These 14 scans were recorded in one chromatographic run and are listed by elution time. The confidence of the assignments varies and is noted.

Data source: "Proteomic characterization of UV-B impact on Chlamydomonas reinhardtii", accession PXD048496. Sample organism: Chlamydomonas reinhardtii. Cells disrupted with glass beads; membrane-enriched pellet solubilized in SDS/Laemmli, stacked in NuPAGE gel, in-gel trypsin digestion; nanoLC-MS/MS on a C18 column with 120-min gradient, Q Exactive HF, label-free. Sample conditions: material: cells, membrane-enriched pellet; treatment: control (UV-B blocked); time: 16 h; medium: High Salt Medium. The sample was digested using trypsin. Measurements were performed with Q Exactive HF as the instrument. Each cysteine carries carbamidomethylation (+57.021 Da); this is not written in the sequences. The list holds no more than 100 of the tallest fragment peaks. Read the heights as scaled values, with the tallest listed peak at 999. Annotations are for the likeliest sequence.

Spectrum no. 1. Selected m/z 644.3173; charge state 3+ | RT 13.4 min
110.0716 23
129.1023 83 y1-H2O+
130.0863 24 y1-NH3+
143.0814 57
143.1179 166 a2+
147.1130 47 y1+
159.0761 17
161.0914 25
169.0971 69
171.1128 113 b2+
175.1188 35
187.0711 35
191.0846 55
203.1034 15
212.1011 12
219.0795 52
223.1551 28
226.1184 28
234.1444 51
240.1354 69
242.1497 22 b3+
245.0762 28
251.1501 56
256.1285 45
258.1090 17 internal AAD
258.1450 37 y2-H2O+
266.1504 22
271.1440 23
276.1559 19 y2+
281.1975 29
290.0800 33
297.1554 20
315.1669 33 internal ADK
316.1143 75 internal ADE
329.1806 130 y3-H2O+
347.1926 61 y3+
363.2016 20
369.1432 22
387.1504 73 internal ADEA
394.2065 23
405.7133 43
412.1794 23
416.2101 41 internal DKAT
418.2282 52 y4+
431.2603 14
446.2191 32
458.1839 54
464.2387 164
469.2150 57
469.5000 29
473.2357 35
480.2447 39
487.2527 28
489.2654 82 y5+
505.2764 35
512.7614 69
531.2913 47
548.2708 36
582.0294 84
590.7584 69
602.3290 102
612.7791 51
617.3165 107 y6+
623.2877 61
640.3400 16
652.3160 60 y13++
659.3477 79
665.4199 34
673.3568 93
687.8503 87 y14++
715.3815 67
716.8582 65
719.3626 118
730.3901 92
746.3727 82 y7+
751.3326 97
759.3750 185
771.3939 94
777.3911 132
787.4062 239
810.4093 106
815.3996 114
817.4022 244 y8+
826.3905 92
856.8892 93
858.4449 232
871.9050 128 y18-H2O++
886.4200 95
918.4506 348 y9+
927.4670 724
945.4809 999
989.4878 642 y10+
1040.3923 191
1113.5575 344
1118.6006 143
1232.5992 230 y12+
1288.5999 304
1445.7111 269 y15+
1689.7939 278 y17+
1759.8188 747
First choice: AVADEAAADKATAEQAAAEK
Conf.: confident
Next best: none close
Elemental formula: C79H131N23O33
Precursor mass error: +1.1 ppm
Cleavages seen: 16 of 19
Protein: Uncharacterized protein (CHLRE_06g249750v5, A0A2K3DLW7)
Taxon: Chlamydomonas reinhardtii

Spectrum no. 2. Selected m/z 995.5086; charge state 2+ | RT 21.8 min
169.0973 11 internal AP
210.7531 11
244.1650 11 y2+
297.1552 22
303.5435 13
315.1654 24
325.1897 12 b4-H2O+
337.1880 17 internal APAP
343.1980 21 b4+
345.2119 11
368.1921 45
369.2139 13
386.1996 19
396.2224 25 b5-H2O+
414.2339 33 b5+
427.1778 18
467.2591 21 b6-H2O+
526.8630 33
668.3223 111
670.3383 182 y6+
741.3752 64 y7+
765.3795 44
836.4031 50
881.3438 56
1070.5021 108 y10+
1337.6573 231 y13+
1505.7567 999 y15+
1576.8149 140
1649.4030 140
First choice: AAVTAAPAPAVEAEAPEAEPK
Conf.: fairly confident
Next best: none close
Elemental formula: C87H140N22O31
Precursor mass error: -1.4 ppm
Cleavages seen: 8 of 20
Protein: Uncharacterized protein (CHLRE_10g430000v5, A0A2K3D9T6)
Taxon: Chlamydomonas reinhardtii

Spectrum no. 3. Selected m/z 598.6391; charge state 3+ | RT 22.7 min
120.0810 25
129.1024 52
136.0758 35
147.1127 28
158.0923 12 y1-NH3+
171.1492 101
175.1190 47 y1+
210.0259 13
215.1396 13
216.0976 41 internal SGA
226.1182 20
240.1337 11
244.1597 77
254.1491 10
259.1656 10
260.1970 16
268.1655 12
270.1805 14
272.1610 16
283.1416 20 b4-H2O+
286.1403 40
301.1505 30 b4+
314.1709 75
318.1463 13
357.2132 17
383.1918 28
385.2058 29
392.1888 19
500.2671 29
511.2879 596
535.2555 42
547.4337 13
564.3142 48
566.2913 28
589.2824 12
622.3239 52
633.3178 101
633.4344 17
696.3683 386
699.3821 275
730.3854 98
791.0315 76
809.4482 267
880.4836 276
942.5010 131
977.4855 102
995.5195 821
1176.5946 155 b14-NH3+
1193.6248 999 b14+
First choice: GAATTAGANARPGPSGANPR
Conf.: tentative
Next best: none close

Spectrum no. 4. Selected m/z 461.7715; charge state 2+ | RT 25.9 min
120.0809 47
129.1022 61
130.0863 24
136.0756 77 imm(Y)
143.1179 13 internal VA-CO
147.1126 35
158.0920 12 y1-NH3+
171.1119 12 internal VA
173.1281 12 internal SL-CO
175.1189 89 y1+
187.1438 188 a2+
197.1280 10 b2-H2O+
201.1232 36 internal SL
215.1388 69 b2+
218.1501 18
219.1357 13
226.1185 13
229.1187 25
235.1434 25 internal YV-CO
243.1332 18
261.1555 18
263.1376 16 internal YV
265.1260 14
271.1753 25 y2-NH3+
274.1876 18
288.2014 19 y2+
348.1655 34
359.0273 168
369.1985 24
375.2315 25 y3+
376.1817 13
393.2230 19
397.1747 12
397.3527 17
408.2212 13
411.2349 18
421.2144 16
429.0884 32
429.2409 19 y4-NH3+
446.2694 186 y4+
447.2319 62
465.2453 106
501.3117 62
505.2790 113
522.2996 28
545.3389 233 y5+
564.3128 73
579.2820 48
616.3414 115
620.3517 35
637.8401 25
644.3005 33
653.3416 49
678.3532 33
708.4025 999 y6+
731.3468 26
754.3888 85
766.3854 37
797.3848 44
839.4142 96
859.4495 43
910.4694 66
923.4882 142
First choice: TLYVASLR
Conf.: confident
Next best: none close
Elemental formula: C42H71N11O12
Precursor mass error: +0.1 ppm
Cleavages seen: 6 of 7

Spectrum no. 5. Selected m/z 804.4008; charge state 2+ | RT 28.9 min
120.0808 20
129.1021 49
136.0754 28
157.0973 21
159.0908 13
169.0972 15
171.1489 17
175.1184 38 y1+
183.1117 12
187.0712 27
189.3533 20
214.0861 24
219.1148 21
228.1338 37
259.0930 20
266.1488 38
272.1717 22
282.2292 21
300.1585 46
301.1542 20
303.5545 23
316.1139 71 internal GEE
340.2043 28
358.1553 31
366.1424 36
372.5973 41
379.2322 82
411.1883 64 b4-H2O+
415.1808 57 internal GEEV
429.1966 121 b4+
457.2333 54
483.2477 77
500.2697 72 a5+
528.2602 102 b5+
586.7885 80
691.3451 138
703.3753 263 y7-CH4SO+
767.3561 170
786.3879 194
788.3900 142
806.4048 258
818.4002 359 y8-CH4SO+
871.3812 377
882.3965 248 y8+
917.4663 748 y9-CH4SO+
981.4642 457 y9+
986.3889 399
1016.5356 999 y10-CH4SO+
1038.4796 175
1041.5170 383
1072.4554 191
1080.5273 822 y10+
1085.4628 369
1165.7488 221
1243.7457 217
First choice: LGEEVVVDSSAIM(ox)SR
Conf.: fairly confident
Next best: none close
Elemental formula: C66H114N18O26S
Precursor mass error: -0.1 ppm
Cleavages seen: 5 of 14
Protein: Prostaglandin E synthase 2 (CHLRE_07g319100v5, A0A2K3DIW8)
Taxon: Chlamydomonas reinhardtii

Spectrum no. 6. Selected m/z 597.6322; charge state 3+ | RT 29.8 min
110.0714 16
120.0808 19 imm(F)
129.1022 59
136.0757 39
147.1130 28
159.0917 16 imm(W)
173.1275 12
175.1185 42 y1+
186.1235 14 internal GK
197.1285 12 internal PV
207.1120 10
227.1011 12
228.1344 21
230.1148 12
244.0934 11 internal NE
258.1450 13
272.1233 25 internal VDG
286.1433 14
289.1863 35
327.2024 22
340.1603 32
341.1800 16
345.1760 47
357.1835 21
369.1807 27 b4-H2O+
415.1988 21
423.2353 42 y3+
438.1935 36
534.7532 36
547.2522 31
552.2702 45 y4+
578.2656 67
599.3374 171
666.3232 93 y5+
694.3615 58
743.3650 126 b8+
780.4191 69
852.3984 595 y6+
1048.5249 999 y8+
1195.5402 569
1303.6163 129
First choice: TAVDGGKNPVWNETFR
Conf.: fairly confident
Next best: none close
Elemental formula: C79H119N23O25
Precursor mass error: +0.0 ppm
Cleavages seen: 6 of 15
Protein: C2 domain-containing protein (CHLRE_02g110350v5, A0A2K3E2Y6)
Taxon: Chlamydomonas reinhardtii

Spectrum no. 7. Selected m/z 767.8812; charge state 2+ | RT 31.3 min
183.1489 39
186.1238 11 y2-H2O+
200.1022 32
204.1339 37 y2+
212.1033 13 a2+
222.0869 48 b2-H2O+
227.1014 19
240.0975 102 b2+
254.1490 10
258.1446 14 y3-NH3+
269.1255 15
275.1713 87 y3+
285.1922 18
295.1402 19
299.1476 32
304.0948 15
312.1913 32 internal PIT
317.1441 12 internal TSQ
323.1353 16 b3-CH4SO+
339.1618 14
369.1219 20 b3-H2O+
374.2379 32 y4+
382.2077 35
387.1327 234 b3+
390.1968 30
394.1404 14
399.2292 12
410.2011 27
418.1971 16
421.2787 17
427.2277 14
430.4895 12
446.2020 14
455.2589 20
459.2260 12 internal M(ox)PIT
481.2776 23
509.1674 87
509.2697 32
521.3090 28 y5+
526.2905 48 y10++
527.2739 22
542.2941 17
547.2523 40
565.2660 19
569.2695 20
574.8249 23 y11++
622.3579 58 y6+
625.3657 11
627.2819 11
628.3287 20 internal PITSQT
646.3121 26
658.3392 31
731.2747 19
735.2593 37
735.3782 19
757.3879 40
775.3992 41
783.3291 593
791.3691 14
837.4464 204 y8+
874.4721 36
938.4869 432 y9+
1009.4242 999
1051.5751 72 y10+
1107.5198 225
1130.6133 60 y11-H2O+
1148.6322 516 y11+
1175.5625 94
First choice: (pyro)-QQM(ox)PITSQTFVAGK
Conf.: confident
Next best: none close
Elemental formula: C67H107N17O22S
Precursor mass error: -1.2 ppm
Cleavages seen: 10 of 13

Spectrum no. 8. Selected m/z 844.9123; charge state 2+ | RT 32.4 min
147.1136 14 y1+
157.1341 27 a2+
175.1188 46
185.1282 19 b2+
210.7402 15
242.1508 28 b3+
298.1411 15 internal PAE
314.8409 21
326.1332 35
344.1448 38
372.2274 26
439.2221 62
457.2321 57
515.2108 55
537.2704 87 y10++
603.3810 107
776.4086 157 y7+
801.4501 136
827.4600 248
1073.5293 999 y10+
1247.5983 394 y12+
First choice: ALGEASSPAEGLQAMEK
Conf.: fairly confident
Next best: none close
Elemental formula: C70H117N19O27S
Precursor mass error: +0.8 ppm
Cleavages seen: 6 of 16
Protein: Uncharacterized protein (CHLRE_12g528700v5, A0A2K3D4M6)
Taxon: Chlamydomonas reinhardtii

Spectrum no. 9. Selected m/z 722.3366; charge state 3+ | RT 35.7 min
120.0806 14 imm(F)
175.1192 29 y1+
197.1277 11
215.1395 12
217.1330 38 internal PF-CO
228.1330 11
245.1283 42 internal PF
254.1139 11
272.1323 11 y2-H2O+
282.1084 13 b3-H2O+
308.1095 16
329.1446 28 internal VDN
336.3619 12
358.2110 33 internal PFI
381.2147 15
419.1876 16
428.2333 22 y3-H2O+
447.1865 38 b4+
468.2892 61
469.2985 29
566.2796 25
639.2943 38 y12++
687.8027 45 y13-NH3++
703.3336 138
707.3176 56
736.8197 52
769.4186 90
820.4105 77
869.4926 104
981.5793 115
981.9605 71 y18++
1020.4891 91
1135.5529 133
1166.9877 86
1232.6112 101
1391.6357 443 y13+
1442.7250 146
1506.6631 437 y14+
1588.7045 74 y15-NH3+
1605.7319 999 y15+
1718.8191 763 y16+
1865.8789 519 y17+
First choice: DSPFIVDNNQGGGFVGDRDR
Conf.: fairly confident
Next best: none close
Elemental formula: C91H137N29O33
Precursor mass error: -2.5 ppm
Cleavages seen: 8 of 19
Protein: Phosphofructokinase domain-containing protein (CHLRE_06g262900v5, A8HX70)
Taxon: Chlamydomonas reinhardtii

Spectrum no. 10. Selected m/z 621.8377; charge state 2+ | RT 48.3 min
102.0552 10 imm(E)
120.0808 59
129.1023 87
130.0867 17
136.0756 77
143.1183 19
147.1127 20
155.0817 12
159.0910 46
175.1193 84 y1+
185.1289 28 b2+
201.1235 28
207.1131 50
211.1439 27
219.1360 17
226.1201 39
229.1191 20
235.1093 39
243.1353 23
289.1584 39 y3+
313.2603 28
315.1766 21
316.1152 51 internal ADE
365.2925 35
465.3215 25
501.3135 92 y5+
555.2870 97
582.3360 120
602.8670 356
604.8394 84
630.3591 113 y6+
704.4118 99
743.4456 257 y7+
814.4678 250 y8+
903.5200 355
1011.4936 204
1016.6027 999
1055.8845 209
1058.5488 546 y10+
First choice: LADEALEVLGGR
Conf.: confident
Next best: none close
Elemental formula: C53H91N15O19
Precursor mass error: -0.6 ppm
Cleavages seen: 7 of 11
Protein: SET domain-containing protein (CHLRE_17g719400v5, A0A2K3CQ77)
Taxon: Chlamydomonas reinhardtii

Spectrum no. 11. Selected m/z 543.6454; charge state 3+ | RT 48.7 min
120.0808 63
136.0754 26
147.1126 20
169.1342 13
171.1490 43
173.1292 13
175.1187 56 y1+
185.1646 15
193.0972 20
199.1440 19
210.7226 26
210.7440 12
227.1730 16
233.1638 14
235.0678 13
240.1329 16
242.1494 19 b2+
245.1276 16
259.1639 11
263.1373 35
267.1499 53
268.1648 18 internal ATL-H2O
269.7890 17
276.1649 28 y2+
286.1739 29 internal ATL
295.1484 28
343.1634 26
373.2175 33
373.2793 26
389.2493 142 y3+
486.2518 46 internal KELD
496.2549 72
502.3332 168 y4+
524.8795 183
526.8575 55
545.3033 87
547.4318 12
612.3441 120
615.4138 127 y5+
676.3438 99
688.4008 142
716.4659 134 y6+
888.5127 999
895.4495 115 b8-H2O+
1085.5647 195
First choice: LQKELDDATLLLTR
Conf.: confident
Next best: none close
Elemental formula: C71H125N19O24
Precursor mass error: -0.1 ppm
Cleavages seen: 7 of 13
Protein: Uncharacterized protein (CHLRE_05g243800v5, A8I5A0)
Taxon: Chlamydomonas reinhardtii

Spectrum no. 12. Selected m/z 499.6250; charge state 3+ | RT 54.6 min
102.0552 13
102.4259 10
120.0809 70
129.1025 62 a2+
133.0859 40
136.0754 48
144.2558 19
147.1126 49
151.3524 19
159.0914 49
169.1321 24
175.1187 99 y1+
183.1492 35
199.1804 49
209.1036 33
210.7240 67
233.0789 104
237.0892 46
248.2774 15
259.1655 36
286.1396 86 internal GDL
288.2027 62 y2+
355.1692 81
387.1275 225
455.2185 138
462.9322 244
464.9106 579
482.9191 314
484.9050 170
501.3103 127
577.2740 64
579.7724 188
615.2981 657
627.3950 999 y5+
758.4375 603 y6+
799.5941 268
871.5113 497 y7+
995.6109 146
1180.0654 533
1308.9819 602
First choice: VGDLLQIMPNKLR
Conf.: fairly confident
Next best: none close
Elemental formula: C66H117N19O18S
Precursor mass error: -0.9 ppm
Cleavages seen: 5 of 12
Protein: Tr-type G domain-containing protein (CHLRE_06g284750v5, A0A2K3DPW5)
Taxon: Chlamydomonas reinhardtii

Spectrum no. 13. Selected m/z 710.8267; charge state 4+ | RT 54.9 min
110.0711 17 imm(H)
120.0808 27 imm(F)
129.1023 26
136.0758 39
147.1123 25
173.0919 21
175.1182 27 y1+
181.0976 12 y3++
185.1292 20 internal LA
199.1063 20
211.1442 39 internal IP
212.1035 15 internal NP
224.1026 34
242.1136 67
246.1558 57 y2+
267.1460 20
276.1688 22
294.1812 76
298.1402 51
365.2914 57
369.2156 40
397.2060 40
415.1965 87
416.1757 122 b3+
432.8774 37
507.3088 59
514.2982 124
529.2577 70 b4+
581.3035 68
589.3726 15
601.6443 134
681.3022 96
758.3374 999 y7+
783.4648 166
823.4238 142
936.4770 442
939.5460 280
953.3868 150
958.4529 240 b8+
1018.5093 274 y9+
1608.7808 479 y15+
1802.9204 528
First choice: MFHIVDTNCNPGLADHFIPANDDAR
Conf.: fairly confident
Next best: none close
Elemental formula: C122H182N36O39S2
Precursor mass error: -1.0 ppm
Cleavages seen: 9 of 24

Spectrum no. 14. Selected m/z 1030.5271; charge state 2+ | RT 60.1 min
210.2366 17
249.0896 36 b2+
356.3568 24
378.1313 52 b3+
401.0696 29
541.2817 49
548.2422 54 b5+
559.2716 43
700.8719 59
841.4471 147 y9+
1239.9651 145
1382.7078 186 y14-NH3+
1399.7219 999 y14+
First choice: M(ox)TELGIPVFNTPGANANAVK
Conf.: fairly confident
Next best: none close
Elemental formula: C90H146N24O29S
Precursor mass error: -0.6 ppm
Cleavages seen: 5 of 19